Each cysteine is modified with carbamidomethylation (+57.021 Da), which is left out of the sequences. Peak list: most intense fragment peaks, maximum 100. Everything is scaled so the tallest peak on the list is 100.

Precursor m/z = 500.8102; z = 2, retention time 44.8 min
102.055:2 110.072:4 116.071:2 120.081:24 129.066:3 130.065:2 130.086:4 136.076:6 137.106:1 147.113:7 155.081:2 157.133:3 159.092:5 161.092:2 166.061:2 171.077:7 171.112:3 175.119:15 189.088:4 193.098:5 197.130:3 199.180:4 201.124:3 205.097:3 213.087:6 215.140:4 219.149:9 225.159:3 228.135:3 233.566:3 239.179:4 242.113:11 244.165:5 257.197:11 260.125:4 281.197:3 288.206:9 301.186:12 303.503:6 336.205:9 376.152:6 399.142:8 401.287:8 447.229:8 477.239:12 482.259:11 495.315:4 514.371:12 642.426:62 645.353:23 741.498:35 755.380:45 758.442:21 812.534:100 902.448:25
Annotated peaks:
175.119: y1 +R
288.206: y2 +L
401.287: y3 +L
514.371: y4 +L
642.426: y5 +Q
741.498: y6 +V
812.534: y7 +A
189.088: b2 +ST
260.125: b3 +A
171.077: b2-H2O
242.113: b3-H2O
161.092: a2
171.112: internal-AV
228.135: internal-VQ
Plausible peptides:
  STAVQLLLR, secure
Modifications: none | Molecular formula: C44H81N13O13 | Monoisotopic mass: 999.6077 Da | Precursor error: -1.8 ppm | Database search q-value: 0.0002 | Protein match: Uncharacterized protein (CHLRE_12g495500v5, A0A2K3D205) | Location: 127-135 | Measured neutral mass: 999.606 Da | Order not shown by the fragments: S1-T2

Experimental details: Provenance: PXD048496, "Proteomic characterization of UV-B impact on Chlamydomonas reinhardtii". Taxon: Chlamydomonas reinhardtii. The sample: material: cells, membrane-enriched pellet; treatment: UV-B; time: 16 h; medium: High Salt Medium. Digestion: trypsin. The peptides were measured on Q Exactive HF.